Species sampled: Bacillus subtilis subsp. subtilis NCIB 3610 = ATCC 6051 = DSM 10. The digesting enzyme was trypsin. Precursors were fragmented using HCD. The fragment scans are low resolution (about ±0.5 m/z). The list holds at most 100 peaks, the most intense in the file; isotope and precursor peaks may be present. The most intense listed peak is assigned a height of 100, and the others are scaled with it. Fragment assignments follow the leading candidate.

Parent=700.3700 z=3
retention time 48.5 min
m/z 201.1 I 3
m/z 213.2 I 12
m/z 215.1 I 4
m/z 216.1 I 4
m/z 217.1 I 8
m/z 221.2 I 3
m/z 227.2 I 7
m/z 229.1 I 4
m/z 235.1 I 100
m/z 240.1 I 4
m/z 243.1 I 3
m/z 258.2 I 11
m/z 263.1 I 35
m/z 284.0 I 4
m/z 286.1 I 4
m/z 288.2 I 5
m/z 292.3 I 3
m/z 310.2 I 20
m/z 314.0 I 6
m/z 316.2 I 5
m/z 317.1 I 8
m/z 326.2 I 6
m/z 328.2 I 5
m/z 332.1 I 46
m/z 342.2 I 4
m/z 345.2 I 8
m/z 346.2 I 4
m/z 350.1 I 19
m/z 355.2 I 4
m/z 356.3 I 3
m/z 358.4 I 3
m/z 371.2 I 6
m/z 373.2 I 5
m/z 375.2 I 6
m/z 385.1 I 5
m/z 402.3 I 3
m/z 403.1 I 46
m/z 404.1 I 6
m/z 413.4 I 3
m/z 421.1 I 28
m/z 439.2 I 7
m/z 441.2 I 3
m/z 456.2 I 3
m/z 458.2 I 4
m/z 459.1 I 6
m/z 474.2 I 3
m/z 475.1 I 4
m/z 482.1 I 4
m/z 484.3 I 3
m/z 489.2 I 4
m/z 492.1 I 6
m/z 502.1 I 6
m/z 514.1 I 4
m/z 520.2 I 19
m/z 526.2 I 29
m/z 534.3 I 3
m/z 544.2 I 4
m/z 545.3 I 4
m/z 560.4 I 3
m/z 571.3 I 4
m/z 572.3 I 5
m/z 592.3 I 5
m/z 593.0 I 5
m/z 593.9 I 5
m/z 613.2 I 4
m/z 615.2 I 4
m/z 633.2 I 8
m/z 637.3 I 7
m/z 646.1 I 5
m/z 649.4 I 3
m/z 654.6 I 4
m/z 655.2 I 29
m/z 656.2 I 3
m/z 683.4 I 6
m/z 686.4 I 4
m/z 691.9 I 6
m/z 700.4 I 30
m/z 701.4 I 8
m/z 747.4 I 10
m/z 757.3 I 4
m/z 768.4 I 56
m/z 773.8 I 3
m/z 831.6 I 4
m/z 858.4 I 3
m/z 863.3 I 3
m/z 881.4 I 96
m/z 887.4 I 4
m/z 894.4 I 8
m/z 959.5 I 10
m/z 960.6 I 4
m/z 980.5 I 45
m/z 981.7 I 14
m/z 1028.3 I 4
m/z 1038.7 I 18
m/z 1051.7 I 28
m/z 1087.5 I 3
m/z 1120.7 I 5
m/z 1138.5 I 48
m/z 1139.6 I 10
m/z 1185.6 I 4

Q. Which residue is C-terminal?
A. That is arginine (R).

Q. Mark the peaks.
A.
* 213.2 = b2
* 326.2 = b3
* 421.1 = b4-H2O
* 439.2 = b4
* 526.2 = a5
* 655.2 = b6
* 656.2 = b6 iso1
* 768.4 = b14++

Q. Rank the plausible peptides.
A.
1) IVILDTFNPQGSHLEIM[+15.9949]R, probability 90%

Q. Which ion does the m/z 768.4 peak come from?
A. The ion at m/z 768.4 is b14++, corresponding to the first 14 residues (IVILDTFNPQGSHL), charge 2+.